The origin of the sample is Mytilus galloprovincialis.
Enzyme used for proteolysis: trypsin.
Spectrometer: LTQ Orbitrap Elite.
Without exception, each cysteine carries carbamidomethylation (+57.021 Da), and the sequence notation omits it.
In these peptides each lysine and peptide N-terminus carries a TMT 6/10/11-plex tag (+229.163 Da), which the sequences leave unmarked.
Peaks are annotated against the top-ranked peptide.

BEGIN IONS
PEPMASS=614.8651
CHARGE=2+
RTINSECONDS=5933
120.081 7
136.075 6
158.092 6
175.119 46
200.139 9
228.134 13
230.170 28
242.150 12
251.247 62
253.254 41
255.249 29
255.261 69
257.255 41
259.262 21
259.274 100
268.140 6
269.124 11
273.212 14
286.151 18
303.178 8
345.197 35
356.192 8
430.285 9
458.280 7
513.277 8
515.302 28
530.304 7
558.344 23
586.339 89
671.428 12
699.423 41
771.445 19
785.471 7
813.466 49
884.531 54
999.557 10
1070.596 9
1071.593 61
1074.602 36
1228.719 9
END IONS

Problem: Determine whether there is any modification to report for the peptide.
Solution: None to report.

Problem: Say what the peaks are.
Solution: {"175.119": "y1", "303.178": "y2", "530.304": "y4", "771.445": "y7", "884.531": "y8", "345.197": "b1", "458.280": "b2", "515.302": "b3", "586.339": "b4", "699.423": "b5", "813.466": "b6", "158.092": "y1-NH3", "286.151": "y2-NH3", "513.277": "y4-NH3", "430.285": "a2", "558.344": "a4", "671.428": "a5", "785.471": "a6", "1228.719": "precursor", "242.150": "int LGA", "356.192": "int NIQ", "230.170": "tag ion"}

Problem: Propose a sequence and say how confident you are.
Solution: DLGAINIQR (confidence 99%)

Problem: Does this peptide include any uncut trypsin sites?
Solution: No, none.